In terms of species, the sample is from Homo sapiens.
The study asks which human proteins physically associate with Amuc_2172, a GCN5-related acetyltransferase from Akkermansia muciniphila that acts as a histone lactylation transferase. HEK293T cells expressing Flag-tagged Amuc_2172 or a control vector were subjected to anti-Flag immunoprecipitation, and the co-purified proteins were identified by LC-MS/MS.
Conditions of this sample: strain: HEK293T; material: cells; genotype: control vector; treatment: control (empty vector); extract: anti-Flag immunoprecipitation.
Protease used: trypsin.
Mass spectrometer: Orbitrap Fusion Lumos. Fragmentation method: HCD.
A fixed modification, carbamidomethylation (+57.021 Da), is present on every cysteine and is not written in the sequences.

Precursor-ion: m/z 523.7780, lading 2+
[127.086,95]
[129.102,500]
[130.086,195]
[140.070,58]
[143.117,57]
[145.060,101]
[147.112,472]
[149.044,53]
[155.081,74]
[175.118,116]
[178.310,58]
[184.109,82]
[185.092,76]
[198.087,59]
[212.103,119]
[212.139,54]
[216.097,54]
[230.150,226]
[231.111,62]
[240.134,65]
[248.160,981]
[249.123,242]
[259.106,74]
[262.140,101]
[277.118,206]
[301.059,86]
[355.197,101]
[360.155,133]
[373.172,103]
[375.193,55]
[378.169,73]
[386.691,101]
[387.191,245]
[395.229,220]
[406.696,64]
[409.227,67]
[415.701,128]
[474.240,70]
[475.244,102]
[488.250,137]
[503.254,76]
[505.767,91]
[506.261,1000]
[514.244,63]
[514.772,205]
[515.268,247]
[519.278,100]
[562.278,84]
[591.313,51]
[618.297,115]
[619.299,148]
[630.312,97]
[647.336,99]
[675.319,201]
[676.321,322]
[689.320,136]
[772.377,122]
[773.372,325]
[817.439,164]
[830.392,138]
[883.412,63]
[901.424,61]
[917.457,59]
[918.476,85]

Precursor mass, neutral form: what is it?
1045.541 Da = 2 × (m/z − 1.00728).

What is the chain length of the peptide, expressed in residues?
Residue count: 9.

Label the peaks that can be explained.
147.112: y1
262.140: y2
519.278: y4
647.336: y5
817.439: y7
409.227: y7^2+
918.476: y8
129.102: y1-H2O
130.086: y1-NH3
373.172: y3-H2O
630.312: y5-NH3
212.103: b2-H2O
883.412: b8-NH3
514.772: parent-H2O^2+
515.268: parent-NH3^2+

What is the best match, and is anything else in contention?
QTGIQKEDK
P(correct): 0.99
Also possible: nothing close
Probable second peptide in the scan: SGAGPGGSGGGGAR, 2+, precursor 522.75. Ions: b2 145.060, y1 175.118, b3 216.097, y6 474.240, y8 618.297, y9 675.319